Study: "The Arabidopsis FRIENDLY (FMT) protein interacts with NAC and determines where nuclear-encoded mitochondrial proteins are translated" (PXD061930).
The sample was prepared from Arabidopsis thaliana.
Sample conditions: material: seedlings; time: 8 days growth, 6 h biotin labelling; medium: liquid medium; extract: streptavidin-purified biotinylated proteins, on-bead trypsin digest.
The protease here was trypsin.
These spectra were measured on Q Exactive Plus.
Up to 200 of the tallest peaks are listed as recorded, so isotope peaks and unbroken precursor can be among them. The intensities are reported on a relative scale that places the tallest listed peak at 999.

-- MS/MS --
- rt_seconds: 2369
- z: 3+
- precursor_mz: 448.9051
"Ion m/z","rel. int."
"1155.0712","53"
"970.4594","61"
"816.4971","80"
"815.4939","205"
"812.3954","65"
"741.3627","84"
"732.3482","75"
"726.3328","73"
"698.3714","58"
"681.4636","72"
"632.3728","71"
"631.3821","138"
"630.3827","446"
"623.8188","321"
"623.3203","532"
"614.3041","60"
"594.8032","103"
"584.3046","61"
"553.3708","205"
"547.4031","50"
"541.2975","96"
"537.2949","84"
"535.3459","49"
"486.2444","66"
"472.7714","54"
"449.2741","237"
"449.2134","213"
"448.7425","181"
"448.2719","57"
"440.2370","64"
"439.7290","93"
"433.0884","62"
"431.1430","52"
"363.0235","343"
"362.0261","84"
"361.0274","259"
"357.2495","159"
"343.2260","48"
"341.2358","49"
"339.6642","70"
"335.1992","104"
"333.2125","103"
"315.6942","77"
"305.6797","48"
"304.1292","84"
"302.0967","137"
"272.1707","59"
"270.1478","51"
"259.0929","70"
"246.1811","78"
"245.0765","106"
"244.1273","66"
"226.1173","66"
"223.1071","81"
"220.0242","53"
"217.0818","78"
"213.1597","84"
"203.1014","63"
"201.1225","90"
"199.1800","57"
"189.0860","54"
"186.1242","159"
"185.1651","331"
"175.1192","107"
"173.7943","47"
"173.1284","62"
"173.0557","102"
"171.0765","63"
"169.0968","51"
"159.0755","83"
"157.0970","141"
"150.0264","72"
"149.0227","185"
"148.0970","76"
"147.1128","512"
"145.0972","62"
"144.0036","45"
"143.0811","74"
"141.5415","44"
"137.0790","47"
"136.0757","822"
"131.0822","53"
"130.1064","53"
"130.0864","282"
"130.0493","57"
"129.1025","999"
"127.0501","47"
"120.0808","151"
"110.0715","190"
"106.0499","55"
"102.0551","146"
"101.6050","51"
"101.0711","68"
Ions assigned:
147.11  y1+
246.18  y2+
333.21  y3+
630.38  y6+
315.69  y6++
815.49  y8+
472.77  y9++
537.29  y10++
594.80  y11++
623.32  y12++
157.10  b2+
130.09  y1-NH3+
129.10  a2+
244.13  a3+
302.10  GDE internal
431.14  GDEE internal
102.06  E immonium
130.11  a2+ M+1
623.82  y12++ M+1
631.38  y6+ M+1
816.50  y8+ M+1
Sequence: VGDEEGKPTVSVK, 99%
Molecular formula: C57H97N15O22
Residues whose order the peaks leave open: G6-K7, P8-V10